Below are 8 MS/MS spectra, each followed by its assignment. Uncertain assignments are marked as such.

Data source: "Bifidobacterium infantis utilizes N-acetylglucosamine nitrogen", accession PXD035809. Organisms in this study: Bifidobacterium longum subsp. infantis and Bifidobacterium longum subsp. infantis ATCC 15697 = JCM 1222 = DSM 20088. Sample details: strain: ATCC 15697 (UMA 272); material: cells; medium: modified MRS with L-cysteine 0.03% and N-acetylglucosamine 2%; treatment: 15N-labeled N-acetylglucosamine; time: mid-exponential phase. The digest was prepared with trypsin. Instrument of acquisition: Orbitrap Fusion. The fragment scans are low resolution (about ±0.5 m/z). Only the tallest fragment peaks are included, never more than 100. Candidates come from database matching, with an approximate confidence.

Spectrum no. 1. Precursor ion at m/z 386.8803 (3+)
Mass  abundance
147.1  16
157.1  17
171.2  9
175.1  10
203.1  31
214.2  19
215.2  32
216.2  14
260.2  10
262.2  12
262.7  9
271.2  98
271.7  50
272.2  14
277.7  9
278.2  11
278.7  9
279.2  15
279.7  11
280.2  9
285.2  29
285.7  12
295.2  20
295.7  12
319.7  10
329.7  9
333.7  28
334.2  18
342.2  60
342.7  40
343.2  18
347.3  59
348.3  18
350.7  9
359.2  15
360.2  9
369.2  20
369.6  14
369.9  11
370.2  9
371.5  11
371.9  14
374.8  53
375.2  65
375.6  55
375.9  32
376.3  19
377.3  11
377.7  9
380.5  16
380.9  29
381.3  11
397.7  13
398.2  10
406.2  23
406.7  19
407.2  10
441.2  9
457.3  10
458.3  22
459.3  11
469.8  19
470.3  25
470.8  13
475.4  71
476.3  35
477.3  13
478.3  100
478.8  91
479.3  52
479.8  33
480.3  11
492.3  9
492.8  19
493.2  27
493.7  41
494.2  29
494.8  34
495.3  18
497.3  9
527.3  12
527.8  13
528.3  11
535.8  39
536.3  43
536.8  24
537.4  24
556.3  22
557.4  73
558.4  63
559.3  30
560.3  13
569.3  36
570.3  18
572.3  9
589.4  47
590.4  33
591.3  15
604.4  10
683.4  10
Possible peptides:
  SDRPLNQSIK at M+1	confident, 99%
Matched intensity: 24%
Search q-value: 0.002
Measured neutral mass: 1157.619 Da (M+1 peak)
Ion assignments:
478.3: y8^2
475.4: y4
342.2: b6^2
347.3: y3
589.4: y5
535.8: y9^2
569.3: b5
203.1: b2
285.2: b5^2
406.2: b7^2
295.2: y5^2
570.3: b5+i
147.1: y1
359.2: b3
260.2: y2
683.4: b6

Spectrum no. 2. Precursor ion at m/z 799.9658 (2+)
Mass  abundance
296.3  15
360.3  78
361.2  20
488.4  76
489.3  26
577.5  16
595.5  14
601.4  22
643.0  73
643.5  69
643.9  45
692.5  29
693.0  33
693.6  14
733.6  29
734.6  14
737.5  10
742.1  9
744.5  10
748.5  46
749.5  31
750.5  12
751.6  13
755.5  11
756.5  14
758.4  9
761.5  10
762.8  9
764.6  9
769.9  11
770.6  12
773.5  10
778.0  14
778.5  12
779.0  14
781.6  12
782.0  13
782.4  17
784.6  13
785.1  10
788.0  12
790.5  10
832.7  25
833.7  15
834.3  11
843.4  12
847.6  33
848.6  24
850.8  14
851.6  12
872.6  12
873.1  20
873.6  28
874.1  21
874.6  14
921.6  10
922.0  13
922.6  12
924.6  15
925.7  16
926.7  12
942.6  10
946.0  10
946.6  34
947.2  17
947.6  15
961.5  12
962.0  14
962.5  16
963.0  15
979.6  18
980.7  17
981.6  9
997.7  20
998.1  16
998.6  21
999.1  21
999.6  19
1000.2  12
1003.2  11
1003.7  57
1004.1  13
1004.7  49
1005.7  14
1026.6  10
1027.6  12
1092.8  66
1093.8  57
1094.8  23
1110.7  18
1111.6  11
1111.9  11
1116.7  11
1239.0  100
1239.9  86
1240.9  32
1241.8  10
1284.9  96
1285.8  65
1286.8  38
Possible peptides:
  ITVPALGVVFLKPED at M+1	confident, 99%
Matched intensity: 50%
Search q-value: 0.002
Measured neutral mass: 1597.917 Da (M+1 peak)
Ion assignments:
1239.0: b12
1284.9: y12
1239.9: b12+i
360.3: y3
488.4: y4
643.0: y12^2
1092.8: b11-18
1285.8: y12+i
1093.8: b11-18+i
1003.7: y9
748.5: y6
946.6: y8
847.6: y7
692.5: y13^2
733.6: b8-18
489.3: y4+i
832.7: b9-18
601.4: y5
997.7: b10
361.2: y3+i
1110.7: b11
577.5: b6-18
296.3: b3-18
833.7: b9-18+i
734.6: b8-18+i
595.5: b6
751.6: b8
1116.7: y10
1111.6: b11+i
790.5: prec-18^2

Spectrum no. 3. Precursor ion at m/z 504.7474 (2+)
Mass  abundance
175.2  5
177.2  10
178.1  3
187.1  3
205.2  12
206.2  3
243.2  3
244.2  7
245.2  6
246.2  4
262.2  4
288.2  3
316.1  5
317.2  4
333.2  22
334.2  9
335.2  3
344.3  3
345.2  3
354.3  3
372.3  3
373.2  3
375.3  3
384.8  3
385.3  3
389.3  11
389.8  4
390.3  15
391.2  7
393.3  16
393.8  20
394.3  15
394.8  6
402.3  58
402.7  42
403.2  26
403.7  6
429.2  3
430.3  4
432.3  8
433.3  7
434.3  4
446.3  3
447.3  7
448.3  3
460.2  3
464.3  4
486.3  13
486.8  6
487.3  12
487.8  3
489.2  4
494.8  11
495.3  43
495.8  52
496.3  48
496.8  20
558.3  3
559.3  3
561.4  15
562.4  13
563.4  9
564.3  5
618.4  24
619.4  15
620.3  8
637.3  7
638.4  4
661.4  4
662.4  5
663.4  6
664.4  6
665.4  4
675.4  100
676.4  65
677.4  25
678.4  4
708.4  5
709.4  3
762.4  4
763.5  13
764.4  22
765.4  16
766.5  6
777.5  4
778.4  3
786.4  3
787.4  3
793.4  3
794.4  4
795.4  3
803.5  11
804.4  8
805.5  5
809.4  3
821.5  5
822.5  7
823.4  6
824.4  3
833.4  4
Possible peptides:
  GFQGGGDTLR at M+1	confident, 99%
Matched intensity: 34%
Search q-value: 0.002
Measured neutral mass: 1007.480 Da (M+1 peak)
Ion assignments:
675.4: y7
402.3: y8^2
495.3: prec-18^2
618.4: y6
333.2: b3
561.4: y5
390.3: b4
486.3: b6-18 or y4-18
205.2: b2
803.5: y8
389.3: y3
177.2: a2
447.3: b5
175.2: y1
316.1: b3-17
430.3: b5-17
833.4: b9
786.4: y8-17
288.2: y2
429.2: b5-18
187.1: b2-18

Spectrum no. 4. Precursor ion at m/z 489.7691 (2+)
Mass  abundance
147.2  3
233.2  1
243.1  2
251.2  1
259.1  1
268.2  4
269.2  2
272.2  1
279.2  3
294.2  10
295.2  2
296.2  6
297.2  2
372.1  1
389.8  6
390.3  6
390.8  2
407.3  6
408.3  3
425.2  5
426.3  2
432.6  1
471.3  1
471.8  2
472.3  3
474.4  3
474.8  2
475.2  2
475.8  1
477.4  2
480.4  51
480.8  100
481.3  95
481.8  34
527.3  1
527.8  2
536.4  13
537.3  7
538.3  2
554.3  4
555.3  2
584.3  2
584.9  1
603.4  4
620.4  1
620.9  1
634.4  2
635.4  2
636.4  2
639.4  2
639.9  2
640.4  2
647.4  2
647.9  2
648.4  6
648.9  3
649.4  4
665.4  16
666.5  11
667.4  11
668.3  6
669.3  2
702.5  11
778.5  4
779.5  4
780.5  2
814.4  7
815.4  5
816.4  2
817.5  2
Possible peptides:
  QAIEEIFK at M+1	confident, 99%
Matched intensity: 27%
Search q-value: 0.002
Measured neutral mass: 977.524 Da (M+1 peak)
Ion assignments:
480.4: prec-18^2
665.4: y5
536.4: y4
294.2: y2
814.4: b7-17
407.3: y3
296.2: b3-17
389.8: y6^2
648.4: y5-17
815.4: b7-17+i
778.5: y6
554.3: b5-17
147.2: y1
647.4: y5-18

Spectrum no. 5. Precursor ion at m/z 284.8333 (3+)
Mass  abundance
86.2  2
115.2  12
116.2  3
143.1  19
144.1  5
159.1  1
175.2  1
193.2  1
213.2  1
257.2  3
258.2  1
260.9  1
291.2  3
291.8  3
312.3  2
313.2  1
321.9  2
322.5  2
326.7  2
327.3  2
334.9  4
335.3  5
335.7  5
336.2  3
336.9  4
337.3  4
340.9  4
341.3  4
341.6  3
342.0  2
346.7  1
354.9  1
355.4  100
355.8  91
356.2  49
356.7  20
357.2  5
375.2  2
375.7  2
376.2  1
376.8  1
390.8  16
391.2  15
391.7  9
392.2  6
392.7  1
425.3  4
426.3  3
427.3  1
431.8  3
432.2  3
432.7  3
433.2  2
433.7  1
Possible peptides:
  AAGAGVIHR at M+1	confident, 99%
Matched intensity: 35%
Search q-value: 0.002
Measured neutral mass: 851.478 Da (M+1 peak)
Ion assignments:
355.4: y7^2
143.1: b2
390.8: y8^2
115.2: a2
425.3: y3
291.2: y5^2
86.2: imm(L/I)

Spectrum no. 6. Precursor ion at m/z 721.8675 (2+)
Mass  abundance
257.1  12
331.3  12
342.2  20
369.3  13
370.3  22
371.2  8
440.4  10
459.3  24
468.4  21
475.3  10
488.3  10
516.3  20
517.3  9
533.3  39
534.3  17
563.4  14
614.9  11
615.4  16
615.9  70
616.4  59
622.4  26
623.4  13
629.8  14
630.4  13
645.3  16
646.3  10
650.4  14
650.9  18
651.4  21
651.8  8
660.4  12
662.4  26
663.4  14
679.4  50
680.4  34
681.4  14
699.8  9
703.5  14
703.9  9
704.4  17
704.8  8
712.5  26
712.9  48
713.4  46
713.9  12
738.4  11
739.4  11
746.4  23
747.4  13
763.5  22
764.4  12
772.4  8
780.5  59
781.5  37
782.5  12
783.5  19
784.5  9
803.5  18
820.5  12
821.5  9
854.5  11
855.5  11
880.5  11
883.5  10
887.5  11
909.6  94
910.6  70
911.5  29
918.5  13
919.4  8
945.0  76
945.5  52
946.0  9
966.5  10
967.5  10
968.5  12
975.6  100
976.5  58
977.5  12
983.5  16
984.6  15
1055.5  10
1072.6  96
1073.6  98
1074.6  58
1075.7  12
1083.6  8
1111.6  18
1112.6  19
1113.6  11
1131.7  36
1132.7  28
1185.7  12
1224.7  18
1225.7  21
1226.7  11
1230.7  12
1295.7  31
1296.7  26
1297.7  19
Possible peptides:
  AAN(+0.98)LYETGYQLAK	tentative, 50%
  AANLYETGYQLAK at M+1	tentative, 40%
Measured neutral mass: 1441.720 Da
Ion assignments (first sequence):
1072.6: y9
909.6: y8
910.6: y8+i
780.5: y7
679.4: y6
712.9: prec-18^2
781.5: y7+i
622.4: y5
662.4: y6-17
459.3: y4
746.4: b7-18
763.5: y7-17
1225.7: b11
516.3: b5-18
1112.6: b10
650.9: y11^2
534.3: b5
645.3: b6-18
623.4: y5+i
331.3: y3
1185.7: y10
1113.6: b10+i
1226.7: b11+i
1055.5: y9-17
966.5: b9-18
371.2: b4

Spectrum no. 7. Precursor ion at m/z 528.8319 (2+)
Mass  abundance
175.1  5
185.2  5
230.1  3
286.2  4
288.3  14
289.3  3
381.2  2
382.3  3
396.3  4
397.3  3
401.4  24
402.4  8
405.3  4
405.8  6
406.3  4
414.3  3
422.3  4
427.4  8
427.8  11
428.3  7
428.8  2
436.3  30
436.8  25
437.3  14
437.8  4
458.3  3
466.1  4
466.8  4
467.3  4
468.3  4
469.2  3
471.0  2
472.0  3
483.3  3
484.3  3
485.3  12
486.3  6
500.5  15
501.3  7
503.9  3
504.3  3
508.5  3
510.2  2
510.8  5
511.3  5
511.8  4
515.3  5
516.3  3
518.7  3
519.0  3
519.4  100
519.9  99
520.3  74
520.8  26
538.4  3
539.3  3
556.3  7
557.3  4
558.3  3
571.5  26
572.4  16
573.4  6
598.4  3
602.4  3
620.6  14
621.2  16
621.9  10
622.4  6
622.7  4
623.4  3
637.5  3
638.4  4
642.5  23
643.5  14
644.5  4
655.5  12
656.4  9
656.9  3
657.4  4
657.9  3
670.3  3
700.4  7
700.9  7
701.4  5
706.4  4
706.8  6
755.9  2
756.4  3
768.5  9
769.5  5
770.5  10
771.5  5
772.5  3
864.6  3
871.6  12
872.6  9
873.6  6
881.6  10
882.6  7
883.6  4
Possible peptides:
  LATQAAVLLR at M+1	confident, 99%
Matched intensity: 40%
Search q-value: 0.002
Measured neutral mass: 1055.649 Da (M+1 peak)
Ion assignments:
519.4: prec-18^2
436.3: y8^2
571.5: y5
401.4: y3
642.5: y6
500.5: y4
288.3: y2
485.3: b5
871.6: y8
655.5: b7
881.6: b9
770.5: y7
768.5: b8
427.4: y8-18^2
402.4: y3+i
556.3: b6
882.6: b9+i
769.5: b8+i
771.5: y7+i
175.1: y1
185.2: b2
286.2: b3
396.3: b4-18
467.3: b5-18
638.4: b7-17
637.5: b7-18
539.3: b6-17
414.3: b4
538.4: b6-18
864.6: b9-17

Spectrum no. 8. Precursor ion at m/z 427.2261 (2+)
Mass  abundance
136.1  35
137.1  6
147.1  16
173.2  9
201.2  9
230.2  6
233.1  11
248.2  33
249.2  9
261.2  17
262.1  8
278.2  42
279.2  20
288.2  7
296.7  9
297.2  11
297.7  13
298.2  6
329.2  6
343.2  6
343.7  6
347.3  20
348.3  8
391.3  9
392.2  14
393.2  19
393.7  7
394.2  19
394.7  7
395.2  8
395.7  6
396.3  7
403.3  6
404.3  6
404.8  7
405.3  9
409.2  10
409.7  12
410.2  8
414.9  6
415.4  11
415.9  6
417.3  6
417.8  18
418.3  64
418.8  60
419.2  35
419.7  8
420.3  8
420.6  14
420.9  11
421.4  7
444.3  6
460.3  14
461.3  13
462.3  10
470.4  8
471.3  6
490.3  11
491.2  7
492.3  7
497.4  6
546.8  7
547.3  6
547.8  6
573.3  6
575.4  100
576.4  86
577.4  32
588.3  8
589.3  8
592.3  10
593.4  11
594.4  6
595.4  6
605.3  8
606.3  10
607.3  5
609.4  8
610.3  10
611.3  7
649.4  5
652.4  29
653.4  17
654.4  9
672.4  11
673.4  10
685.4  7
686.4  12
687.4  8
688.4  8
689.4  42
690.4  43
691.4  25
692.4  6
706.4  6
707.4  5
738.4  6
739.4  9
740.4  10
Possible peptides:
  YNDLVTK at M+1	confident, 99%
Matched intensity: 25%
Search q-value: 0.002
Measured neutral mass: 852.438 Da (M+1 peak)
Ion assignments:
575.4: y5
278.2: b2
689.4: y6
248.2: y2
347.3: y3
393.2: b3
417.8: prec-18^2
261.2: b2-17
147.1: y1
460.3: y4
672.4: y6-17
588.3: b5-17
605.3: b5
706.4: b6
230.2: y2-18